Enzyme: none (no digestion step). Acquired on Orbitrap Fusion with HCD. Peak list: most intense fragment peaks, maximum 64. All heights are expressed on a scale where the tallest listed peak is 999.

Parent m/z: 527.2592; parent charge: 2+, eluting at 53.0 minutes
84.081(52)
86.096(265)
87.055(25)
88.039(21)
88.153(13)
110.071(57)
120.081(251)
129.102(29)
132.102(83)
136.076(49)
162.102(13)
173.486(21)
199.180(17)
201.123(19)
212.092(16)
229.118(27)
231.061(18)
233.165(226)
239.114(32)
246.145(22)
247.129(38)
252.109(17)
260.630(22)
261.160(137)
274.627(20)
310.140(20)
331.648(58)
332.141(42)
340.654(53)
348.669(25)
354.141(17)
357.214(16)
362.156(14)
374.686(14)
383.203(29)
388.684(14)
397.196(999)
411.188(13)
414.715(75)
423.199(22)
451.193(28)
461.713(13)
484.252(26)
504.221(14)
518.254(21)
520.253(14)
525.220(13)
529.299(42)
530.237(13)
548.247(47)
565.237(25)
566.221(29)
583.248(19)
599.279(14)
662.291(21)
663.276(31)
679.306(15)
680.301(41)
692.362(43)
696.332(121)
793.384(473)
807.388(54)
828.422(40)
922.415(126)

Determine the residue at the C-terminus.
L/I, that is, leucine or isoleucine.

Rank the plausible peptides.
1) KLDTAYDDL, near certain

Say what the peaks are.
Imm-L/I	86.096
b8	922.415
y1	132.102
b7	807.388
Imm-K-17	84.081
Imm-Y	136.076
b6	692.362
b5	529.299
y2	247.129
y2-18	229.118
Imm-D	88.039
precursor-18^2	518.254
b3	357.214
y3	362.156
b8^2	461.713
y4	525.220

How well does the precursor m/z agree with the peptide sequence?
The mass error is +1.2 ppm, as the calculated m/z is 527.2586.

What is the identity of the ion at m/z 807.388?
m/z 807.388 represents b7, namely the first 7 residues (KLDTAYD), charge 1+.

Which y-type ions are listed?
y1, y2, y3 and y4.